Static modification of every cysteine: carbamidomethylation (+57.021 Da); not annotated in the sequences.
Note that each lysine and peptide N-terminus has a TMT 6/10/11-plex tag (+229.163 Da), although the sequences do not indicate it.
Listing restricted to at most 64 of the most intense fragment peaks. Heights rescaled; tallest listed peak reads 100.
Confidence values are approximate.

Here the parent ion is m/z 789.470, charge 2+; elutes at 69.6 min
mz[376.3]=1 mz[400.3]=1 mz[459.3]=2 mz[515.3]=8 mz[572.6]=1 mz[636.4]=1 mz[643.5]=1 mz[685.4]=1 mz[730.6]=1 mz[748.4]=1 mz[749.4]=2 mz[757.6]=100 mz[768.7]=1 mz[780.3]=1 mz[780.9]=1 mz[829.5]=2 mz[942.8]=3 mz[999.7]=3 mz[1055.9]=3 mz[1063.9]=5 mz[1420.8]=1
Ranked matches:
1) AVDQSVLLM(ox)K (99%)
Mods: oxidation on M9
Chemical formula: C64[13C]8H126N14[15N]2O20S
Matched intensity: 17%
Backbone bonds with an ion: 5 of 9
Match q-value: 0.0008
Measured neutral mass: 1576.925 Da
Peak labels:
376.3,y1+
636.4,y3+
749.4,y4+
1063.9,y7+
515.3,b3+
829.5,b6+
942.8,b7+
1055.9,b8+

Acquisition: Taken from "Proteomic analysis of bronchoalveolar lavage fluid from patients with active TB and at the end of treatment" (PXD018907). The material is from Homo sapiens. Sample details: material: bronchoalveolar lavage fluid supernatant; mixed groups: active TB pretreatment and end of treatment in one TMT set; extract: albumin and IgG depleted, C18 StageTip fractionated peptides; fraction: fraction 6. The proteins had been digested by trypsin. MS instrument: Orbitrap Fusion Lumos | fragmentation: CID. MS2 resolution: low (0.5 m/z tolerance).